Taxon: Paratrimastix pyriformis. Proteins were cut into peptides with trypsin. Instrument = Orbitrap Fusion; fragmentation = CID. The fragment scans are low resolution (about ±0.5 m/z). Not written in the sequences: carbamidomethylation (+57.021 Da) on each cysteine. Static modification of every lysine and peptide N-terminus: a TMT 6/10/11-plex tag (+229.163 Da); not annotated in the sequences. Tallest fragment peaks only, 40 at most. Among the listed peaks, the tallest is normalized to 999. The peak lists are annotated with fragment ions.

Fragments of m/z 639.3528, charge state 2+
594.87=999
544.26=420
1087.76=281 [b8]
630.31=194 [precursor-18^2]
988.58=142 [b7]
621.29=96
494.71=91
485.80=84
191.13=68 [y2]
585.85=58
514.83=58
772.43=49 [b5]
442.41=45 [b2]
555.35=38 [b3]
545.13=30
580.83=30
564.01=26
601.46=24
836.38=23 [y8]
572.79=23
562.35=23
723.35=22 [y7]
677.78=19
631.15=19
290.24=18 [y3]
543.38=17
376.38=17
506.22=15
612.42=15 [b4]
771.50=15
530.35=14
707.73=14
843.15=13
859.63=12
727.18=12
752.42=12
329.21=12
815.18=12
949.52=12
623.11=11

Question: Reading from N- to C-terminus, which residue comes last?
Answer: A (alanine).

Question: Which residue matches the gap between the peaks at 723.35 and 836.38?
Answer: Gap of 113.03 observed, consistent with residue mass 113.08 for leucine or isoleucine (L/I).

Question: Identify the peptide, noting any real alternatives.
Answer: VILGCSEVTA
Chance of being right: 99%

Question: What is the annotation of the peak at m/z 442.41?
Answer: m/z 442.41 is labelled b2, which refers to the first 2 residues (VI), charge 1+.

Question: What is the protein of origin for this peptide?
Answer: Cobalamin synthesis protein P47K (PAPYR_6463, A0ABQ8UME8), residues 856 to 865.

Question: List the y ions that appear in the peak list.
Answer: y2, y3, y7 and y8.